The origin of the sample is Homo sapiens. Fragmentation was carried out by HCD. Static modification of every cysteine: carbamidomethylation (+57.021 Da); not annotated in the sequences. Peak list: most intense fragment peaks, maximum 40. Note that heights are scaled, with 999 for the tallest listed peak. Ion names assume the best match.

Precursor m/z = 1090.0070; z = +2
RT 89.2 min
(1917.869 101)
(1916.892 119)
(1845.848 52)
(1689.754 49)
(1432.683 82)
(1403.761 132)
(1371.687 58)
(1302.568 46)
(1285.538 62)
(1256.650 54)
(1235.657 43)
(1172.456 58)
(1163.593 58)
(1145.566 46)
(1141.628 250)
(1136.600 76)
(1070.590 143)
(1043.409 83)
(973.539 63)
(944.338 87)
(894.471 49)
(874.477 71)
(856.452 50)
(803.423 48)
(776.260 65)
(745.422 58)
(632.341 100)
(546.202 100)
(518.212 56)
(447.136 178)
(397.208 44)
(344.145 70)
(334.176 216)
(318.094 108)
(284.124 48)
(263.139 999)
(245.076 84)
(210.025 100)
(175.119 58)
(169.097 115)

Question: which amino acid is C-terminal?
That is phenylalanine (F).

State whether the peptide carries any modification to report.
Yes. On the peptide: deamidation on Q14.

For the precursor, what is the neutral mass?
2177.999 Da, i.e. (m/z − 1.00728) × 2.

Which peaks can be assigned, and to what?
y2 263.14 | y3 334.18 | b4 447.14 | y13 1403.76 | b18 1916.89 | internal-PA 169.10 | b3 318.09 | b5 546.20 | b9 944.34 | internal-DE 245.08 | b10 1043.41 | y10 1136.60 | internal-DEV 344.15 | b7 776.26 | b12 1285.54 | b11 1172.46 | a5 518.21 | b17 1845.85 | y8 894.47 | b15 1689.75 | internal-DPA 284.12 | internal-PAVE 397.21 | y11 1235.66

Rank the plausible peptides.
SDDEVDDPAVELKQ(+0.98)FGVAPF
Assignment confidence: 0.99
Not ruled out: none close

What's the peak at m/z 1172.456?
Identity of m/z 1172.456: b11 - the first 11 residues (SDDEVDDPAVE), charge 1+.

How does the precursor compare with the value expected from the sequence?
Error -0.5 ppm vs. calculated m/z 1090.0075.